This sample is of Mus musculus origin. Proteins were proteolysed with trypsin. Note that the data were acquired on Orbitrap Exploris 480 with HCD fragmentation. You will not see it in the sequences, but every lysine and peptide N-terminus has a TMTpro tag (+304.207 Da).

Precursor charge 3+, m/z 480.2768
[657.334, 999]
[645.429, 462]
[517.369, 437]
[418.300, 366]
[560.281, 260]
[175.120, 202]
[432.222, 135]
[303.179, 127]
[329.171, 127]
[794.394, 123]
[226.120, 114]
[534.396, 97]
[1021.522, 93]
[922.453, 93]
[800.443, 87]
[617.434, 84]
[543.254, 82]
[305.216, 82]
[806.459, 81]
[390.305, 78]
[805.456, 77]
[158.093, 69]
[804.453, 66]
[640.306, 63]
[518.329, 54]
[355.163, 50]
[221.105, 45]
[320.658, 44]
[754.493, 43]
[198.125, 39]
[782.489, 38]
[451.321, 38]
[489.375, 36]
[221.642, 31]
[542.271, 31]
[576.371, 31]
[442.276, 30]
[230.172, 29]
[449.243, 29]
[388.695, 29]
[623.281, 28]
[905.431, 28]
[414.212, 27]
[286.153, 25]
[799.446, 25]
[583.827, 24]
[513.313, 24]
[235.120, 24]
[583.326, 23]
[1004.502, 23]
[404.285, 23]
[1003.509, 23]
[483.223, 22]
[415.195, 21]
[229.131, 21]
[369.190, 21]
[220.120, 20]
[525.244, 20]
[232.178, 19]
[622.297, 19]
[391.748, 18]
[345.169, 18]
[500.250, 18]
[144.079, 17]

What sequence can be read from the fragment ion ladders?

The neutral mass calculated from the precursor m/z 480.2768 and charge 3+ is 1437.809 Da.

The y series goes from the C-terminus, and its starting value is water plus a proton (19.018):
y1 175.120: +156.102 = R
y? 303.179: +128.059 = a gap, perhaps Q, or A + G
y? 432.222: +129.043 = E
y? 560.281: +128.059 = Q
y? 657.334: +97.053 = P
y? 794.394: +137.060 = H
y? 922.453: +128.059 = Q
y? 1021.522: +99.069 = V
Gap from the last y ion to MH+: 417.29 = L/I with the terminal +304.21

Series: b; read from: N-terminus; start: a proton (1.007):
b1 418.300: +417.293 = L/I with the terminal +304.21
b2 517.369: +99.069 = V
b3 645.429: +128.060 = Q
b4 782.489: +137.060 = H

Reading, N- to C-terminus: LVQHPQE(128.059 Da)R (unresolved stretches are given as masses). Any L could be I.

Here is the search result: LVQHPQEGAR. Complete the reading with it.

The gap of 128.059 is GA, calculated 128.059.
Its calculated mass is 1437.801 Da, and the precursor gives 1437.809.

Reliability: 0.99
Fragment assignments: y6 = 657.334, b3 = 645.429, b2 = 517.369, b1 = 418.300, y5 = 560.281, y1 = 175.120, y4 = 432.222, y3 = 303.179, y6²⁺ = 329.171, y7 = 794.394, internal-PQ = 226.120, y9 = 1021.522, y8 = 922.453, a3 = 617.434, y5-NH3 = 543.254, tag ion = 305.216, a1 = 390.305, y1-NH3 = 158.093, y6-NH3 = 640.306, internal-PQE = 355.163, y6-NH3²⁺ = 320.658, a4 = 754.493, internal-PQ-CO = 198.125, b4 = 782.489, a2 = 489.375, y5-H2O = 542.271, y7-H2O²⁺ = 388.695, y8-NH3 = 905.431, y4-H2O = 414.212, y3-NH3 = 286.153, internal-HP = 235.120, y9-NH3 = 1004.502, y9-H2O = 1003.509, internal-PQEGA = 483.223, y4-NH3 = 415.195, y2-NH3 = 229.131, b4²⁺ = 391.748